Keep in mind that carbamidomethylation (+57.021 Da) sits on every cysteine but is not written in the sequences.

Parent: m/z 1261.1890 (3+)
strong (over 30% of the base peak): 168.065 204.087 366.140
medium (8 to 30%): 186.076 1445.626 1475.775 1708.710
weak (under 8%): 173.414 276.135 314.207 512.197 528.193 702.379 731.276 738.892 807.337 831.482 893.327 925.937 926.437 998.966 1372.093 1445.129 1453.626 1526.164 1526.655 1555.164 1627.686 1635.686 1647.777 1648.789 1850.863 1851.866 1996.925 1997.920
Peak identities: none
Best candidate: no confident match

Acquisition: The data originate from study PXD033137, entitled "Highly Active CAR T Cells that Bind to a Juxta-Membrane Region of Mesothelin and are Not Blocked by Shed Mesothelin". Organism(s): Homo sapiens. Experimental condition: material: ascites; extract: anti-MSLN affinity-purified shed MSLN, trypsin digest; fraction: fraction 4. The digestion used trypsin. Data acquired on Orbitrap Fusion.